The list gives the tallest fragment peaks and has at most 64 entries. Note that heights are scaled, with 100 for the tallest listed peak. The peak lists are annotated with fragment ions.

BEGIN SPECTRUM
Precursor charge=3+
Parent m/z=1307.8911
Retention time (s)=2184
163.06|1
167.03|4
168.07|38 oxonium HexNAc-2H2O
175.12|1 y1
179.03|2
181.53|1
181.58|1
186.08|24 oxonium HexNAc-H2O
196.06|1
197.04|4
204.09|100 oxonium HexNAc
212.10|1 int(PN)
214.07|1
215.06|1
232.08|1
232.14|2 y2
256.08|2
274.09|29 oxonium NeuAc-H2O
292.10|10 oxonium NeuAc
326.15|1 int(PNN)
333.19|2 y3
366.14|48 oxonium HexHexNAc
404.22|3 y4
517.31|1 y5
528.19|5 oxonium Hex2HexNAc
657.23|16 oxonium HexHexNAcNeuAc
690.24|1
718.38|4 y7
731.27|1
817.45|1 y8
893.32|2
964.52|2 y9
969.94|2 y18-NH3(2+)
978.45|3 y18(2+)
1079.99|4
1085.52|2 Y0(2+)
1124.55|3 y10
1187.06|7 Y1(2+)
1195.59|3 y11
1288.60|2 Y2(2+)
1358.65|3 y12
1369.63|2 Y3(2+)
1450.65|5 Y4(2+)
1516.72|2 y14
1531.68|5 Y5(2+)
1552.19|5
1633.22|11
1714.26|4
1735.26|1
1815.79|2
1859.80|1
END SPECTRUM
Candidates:
#1 ITPNNN[Glycan:HexNAc4Hex4NeuAc1]GTYAC[Carbamidomethyl]FVSNLATGR: 90%
Monoisotopic mass: 3920.6515 Da | Mass error: -0.0 ppm | Explained intensity: 86% | Bonds covered: 13 of 19 | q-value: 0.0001 | Measured neutral mass: 3920.651 Da | Order not shown by the fragments: I1-T2, P3-N6, G7-T8, S14-N15

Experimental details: The sample was digested using trypsin. Fragmented using HCD.